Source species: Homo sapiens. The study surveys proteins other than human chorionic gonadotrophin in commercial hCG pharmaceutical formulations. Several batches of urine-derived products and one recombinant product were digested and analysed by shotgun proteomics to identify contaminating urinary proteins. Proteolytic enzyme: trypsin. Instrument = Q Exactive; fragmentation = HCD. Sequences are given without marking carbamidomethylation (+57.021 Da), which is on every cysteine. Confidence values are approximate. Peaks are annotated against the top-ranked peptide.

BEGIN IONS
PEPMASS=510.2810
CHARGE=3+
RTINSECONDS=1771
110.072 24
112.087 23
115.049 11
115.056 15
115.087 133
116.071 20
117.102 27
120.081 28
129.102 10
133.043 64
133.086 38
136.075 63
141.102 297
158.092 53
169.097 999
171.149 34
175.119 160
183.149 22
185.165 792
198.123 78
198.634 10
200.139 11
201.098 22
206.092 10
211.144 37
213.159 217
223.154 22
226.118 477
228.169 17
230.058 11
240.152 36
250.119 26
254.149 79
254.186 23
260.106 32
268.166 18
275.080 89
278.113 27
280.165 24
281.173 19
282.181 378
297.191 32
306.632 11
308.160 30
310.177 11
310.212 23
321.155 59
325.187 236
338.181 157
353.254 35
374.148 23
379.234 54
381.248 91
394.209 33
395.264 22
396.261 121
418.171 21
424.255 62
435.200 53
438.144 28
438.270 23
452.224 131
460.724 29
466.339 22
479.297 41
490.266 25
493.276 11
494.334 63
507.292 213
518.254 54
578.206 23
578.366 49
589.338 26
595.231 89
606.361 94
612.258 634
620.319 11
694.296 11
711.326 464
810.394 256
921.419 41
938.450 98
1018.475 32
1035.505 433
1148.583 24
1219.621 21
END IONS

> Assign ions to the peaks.
imm R-NH3 112.087 | imm C(cam) 133.043 | imm Y 136.075 | int PA-CO 141.102 | y1-NH3+ 158.092 | int PA 169.097 | y1+ 175.119 | int LP-CO 183.149 | a2+ 185.165 | int PQ-CO 198.123 | int LP 211.144 | b2+ 213.159 | int PQ 226.118 | int NY-CO 250.119 | int VC 260.106 | int CN 275.080 | int NY 278.113 | int LPA 282.181 | y4++ 306.632 | b3+ 310.212 | y2-NH3+ 321.155 | int PQV 325.187 | y2+ 338.181 | a4+ 353.254 | int VCN 374.148 | int PALP 379.234 | b4+ 381.248 | int LPAL 395.264 | int PQVV 424.255 | y3-NH3+ 435.200 | int CNY 438.144 | int LPQV 438.270 | y3+ 452.224 | a5+ 466.339 | b5+ 494.334 | int PALPQ 507.292 | y8++ 518.254 | y4-NH3+ 595.231 | int PALPQV 606.361 | y4+ 612.258 | y5-NH3+ 694.296 | y5+ 711.326 | y6+ 810.394 | y7-NH3+ 921.419 | y7+ 938.450 | y8-NH3+ 1018.475 | y8+ 1035.505 | y9+ 1148.583 | y10+ 1219.621

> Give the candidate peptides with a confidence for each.
VLPALPQVVCNYR
Reliability: 0.99
Alternative assignments: none found

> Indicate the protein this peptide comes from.
Choriogonadotropin subunit beta variant 1 (CGB1, A6NKQ9), residues 98 to 110 (not unique: other genes encoding it, 3).

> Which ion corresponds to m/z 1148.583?
At m/z 1148.583: y9+, corresponding to the last 9 residues (LPQVVCNYR), charge 1+.

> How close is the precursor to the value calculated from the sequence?
The mass error is -1.3 ppm, as the calculated m/z is 510.2817.

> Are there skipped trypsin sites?
Count: 0.